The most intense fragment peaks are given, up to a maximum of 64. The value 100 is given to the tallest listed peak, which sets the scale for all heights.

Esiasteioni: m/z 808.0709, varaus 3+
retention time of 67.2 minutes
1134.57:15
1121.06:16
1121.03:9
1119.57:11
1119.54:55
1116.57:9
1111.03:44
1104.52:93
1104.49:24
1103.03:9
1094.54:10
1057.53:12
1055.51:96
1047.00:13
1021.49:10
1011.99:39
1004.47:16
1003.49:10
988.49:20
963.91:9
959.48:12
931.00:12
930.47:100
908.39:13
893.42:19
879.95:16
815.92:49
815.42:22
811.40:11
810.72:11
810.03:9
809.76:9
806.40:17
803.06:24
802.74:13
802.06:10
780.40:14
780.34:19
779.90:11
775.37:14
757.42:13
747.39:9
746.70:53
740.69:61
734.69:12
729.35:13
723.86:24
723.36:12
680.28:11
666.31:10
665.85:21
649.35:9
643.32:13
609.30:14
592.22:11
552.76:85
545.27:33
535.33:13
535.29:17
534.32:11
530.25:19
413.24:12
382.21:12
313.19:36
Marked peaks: 534.32 y5, 649.35 y6 +D, 1104.52 y10, 552.76 y10++, 609.30 y11++ +L, 665.85 y12++ +L, 723.36 y13++ +D, 779.90 y14++ +L, 815.42 y15++ +A, 879.95 y16++ +E, 930.47 y17++ +T, 1011.99 y18++ +Y, 1055.51 y19++ +S, 1119.54 y20++ +Q, 746.70 y20+++, 313.19 b3 +AIQ, 1103.03 b20++, 1003.49 y18-NH3++, 1047.00 y19-NH3++, 1111.03 y20-NH3++, 382.21 b4-H2O, 545.27 b5-H2O, 775.37 b7-H2O, 959.48 b9-H2O, 802.06 prec-H2O+++, 780.40 y14++ iso1
Peptide: AIQSYTEALDLLPQDDDKSTAK
Conf.: 99%
Formula: C104H168N26O40 | Theoretical neutral mass: 2421.1911 Da | Bond coverage: 14 of 21 | Stretches of unproven order: A1-I2, P13-D16, K18-T20, A21-K22

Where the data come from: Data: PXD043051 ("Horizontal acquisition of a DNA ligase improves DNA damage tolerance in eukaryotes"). The sample derives from Adineta vaga. Conditions of this sample: material: whole animal soluble protein extract. The proteins were cleaved with trypsin. Instrument = timsTOF Pro.